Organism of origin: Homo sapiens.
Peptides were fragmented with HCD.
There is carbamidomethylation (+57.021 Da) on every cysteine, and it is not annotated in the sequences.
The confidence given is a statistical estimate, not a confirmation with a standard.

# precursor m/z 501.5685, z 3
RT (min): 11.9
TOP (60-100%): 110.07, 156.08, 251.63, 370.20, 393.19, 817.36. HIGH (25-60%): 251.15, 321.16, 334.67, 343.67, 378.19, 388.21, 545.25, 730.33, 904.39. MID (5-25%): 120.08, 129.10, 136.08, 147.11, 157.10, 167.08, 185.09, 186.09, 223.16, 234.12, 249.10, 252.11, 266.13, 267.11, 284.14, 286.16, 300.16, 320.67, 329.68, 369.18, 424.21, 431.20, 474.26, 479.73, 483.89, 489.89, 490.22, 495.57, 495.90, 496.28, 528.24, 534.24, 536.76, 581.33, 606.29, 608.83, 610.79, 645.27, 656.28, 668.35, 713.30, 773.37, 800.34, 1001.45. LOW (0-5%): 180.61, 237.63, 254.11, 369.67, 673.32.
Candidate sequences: {"HLHNPSSGQNFQH": "very strong, 99%"}
Chemical formula: C64H91N23O20; Calculated monoisotopic mass: 1501.6811 Da; Matched intensity: 74%; Backbone bonds with an ion: 10 of 12; Source protein: Ankyrin repeat domain-containing protein 55 (ANKRD55, Q3KP44); Protein positions: 537-549; Taxon: Homo sapiens
Peak identities:
mz,ion
110.07,imm. H
120.08,imm. F
156.08,y1
157.10,internal-PS-CO
167.08,internal-PS-H2O
185.09,internal-PS
186.09,internal-GQ
223.16,a2
251.15,b2
251.63,b4^2+
252.11,internal-HN
266.13,y2-H2O
267.11,y2-NH3
284.14,y2
300.16,b5^2+
334.67,b6-H2O^2+
343.67,b6^2+
370.20,b3-H2O
378.19,b7-H2O^2+
388.21,b3
431.20,y3
479.73,b9^2+
495.57,parent-H2O^3+
495.90,parent-NH3^3+
528.24,b10-NH3^2+
536.76,b10^2+
545.25,y4
656.28,y5-NH3
713.30,y6-NH3
730.33,y6
773.37,b7
800.34,y7-NH3
817.36,y7
904.39,y8
1001.45,y9